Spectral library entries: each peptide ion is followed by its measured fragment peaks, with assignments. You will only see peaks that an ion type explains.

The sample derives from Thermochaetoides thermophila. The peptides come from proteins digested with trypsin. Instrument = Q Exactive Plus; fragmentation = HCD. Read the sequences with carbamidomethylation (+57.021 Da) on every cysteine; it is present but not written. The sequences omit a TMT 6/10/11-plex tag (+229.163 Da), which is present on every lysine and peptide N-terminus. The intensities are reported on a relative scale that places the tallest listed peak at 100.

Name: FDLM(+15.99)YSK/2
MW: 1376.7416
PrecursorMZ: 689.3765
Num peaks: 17
230.170 9 whole tag
349.243 4 a_1
376.275 3 y_1
377.237 3 b_1
463.307 3 y_2
464.270 2 a_2
492.264 13 b_2
577.355 2 a_3
605.349 4 b_3
626.370 4 y_3
657.378 100 precursor-CH4SO^2+
680.371 2 precursor-H2O^2+
709.408 4 y_4-CH4SO
822.492 6 y_5-CH4SO
851.448 1 b_5-CH4SO
886.487 1 y_5
937.518 3 y_6-CH4SO
Conf.: 99%

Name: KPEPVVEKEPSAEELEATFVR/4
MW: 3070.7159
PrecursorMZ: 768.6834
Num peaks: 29
120.081 51 imm F
175.119 36 y_1
230.170 60 whole tag
294.217 59 b_1^2+
407.264 100 b_3^2+
505.324 30 b_5^2+
554.859 18 b_6^2+
575.356 74 b_9^3+
587.427 35 b_1
593.339 36 y_5
619.380 21 b_7^2+
703.412 31 b_13^3+
722.384 18 y_6
746.426 52 b_14^3+
764.183 52 precursor-H2O^4+
764.433 56 precursor-NH3^4+
764.685 54 precursor-NH3^4+ M+1
784.118 23 b_15^3+
827.133 35 b_16^3+
835.466 22 y_7
862.531 17 b_9^2+
917.991 20 y_14^2+
933.523 50 b_19^3+
964.504 19 y_8
982.512 20 y_15^2+
1032.046 39 y_16^2+
1130.106 83 y_18^2+
1243.152 47 y_20^2+
1348.672 43 y_12
Conf.: 99%

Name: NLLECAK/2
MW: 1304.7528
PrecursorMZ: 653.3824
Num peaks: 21
230.169 100 whole tag
316.217 10 a_1
344.212 56 b_1
376.275 51 y_1
429.301 21 a_2
447.311 26 y_2
457.296 45 b_2
542.385 5 a_3
570.380 36 b_3
607.342 44 y_3
644.374 13 precursor-H2O^2+
644.868 49 precursor-NH3^2+
671.429 7 a_4
699.422 39 b_4
718.373 9 y_4-H2O
736.384 47 y_4
831.463 8 y_5-H2O
849.469 46 y_5
859.453 19 b_5
930.490 14 b_6
962.555 31 y_6
Conf.: 99%

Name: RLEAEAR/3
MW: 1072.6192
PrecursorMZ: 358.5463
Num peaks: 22
102.055 16 imm E
112.087 17 imm R-NH3
158.092 30 y_1-NH3
173.092 6 internal EA-CO
175.119 100 y_1
183.076 5 internal EA-H2O
193.639 19 b_1^2+
201.087 12 internal EA
229.129 16 y_2-NH3
230.170 37 whole tag
246.155 87 y_2
314.702 30 b_3^2+
350.220 13 b_4^2+
375.198 32 y_3
414.742 39 b_5^2+
446.235 54 y_4
482.328 37 b_2-NH3
557.267 23 y_5-H2O
575.278 24 y_5
611.371 25 b_3-NH3
682.408 9 b_4-NH3
688.362 18 y_6
Conf.: 99%

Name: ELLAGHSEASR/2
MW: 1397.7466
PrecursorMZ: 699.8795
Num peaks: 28
110.071 40 imm H
175.118 61 y_1
230.169 91 whole tag
331.216 23 a_1
333.187 42 y_3
359.211 64 b_1
425.752 14 b_6^2+
444.301 15 a_2
469.268 17 b_7^2+
472.295 55 b_2
524.784 14 b_8-H2O^2+
533.788 27 b_8^2+
549.260 15 y_5
560.300 11 b_9-H2O^2+
569.308 23 b_9^2+
585.378 49 b_3
603.820 13 b_10-H2O^2+
656.419 37 b_4
686.320 13 y_6
690.871 87 precursor-H2O^2+
691.369 100 precursor-NH3^2+
713.437 37 b_5
743.342 37 y_7
814.379 72 y_8
850.497 14 b_6
927.463 60 y_9
1040.543 84 y_10
1066.571 25 b_8
Conf.: 99%

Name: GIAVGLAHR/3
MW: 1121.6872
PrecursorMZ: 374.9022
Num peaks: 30
110.071 20 imm H
112.086 3 imm R-NH3
143.117 13 internal AV-CO
156.592 5 y_2^2+
157.108 2 y_1-H2O
158.092 6 y_1-NH3
171.112 4 internal AV
175.118 38 y_1
181.108 3 internal AH-CO
192.111 5 y_3^2+
209.103 11 internal AH
230.169 14 whole tag
287.191 19 b_1
294.166 2 y_2-H2O
295.150 11 y_2-NH3
312.177 13 y_2
366.187 7 y_3-NH3
372.279 29 a_2
379.208 2 internal GLAH
383.214 40 y_3
400.274 69 b_2
443.317 18 a_3
471.311 100 b_3
496.297 11 y_4
536.292 7 y_5-NH3
542.383 4 a_4
553.319 51 y_5
570.380 10 b_4
627.401 25 b_5
652.387 4 y_6
Conf.: 99%